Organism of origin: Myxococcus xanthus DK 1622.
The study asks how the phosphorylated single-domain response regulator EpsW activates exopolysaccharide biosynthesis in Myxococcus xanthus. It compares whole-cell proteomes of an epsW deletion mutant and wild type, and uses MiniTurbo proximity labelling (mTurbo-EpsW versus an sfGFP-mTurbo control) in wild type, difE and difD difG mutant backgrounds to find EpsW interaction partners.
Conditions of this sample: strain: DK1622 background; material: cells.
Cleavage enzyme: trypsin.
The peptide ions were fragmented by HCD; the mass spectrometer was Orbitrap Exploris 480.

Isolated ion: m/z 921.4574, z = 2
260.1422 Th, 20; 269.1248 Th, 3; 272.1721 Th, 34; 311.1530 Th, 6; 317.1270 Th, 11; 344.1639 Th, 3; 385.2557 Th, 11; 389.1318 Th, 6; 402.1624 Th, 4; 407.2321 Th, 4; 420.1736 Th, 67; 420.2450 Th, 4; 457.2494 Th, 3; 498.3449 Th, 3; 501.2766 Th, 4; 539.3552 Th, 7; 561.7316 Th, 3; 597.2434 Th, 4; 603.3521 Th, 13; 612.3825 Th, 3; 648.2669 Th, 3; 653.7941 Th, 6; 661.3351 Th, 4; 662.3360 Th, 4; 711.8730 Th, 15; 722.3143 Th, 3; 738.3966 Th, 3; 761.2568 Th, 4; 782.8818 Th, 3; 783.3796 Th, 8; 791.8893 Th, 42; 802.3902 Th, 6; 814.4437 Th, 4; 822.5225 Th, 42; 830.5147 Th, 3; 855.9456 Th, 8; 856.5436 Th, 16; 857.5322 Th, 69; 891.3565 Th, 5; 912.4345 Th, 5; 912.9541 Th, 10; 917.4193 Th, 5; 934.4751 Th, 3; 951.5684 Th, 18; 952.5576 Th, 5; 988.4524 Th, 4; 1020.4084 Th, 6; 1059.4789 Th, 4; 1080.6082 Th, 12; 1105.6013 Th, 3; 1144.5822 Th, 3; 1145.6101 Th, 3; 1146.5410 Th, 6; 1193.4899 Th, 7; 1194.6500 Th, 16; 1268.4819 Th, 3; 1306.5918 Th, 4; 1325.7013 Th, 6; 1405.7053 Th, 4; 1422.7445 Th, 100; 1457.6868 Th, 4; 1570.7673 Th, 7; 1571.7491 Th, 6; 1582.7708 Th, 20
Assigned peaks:
272.1721: y2 +PR
385.2557: y3 +I
498.3449: y4 +L
612.3825: y5 +N
822.5225: y7 +PL
951.5684: y8 +E
1080.6082: y9 +E
1194.6500: y10 +N
1325.7013: y11 +M
1422.7445: y12 +P
711.8730: y12++
1582.7708: y13 +C(+57.02)
791.8893: y13++
855.9456: y14++ +K
260.1422: b2 +MK
420.1736: b3 +C(+57.02)
648.2669: b5 +PM
891.3565: b7 +NE
1020.4084: b8 +E
1457.6868: b12
1570.7673: b13 +I
1405.7053: y12-NH3
782.8818: y13-H2O++
783.3796: y13-NH3++
402.1624: b3-H2O
912.9541: prec-NH3++
389.1318: int C(+57.02)PM
First choice: MKC(+57.02)PMNEEPLNLIPR - secure
Chemical formula: C78H132N22O23S3
Theoretical neutral mass: 1840.8998 Da
Error: +0.3 ppm
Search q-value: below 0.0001
From protein: PrkA protein (prkA, Q1D060)
Measured neutral mass: 1840.900 Da
Residues whose order the peaks leave open: P9-L10, P14-R15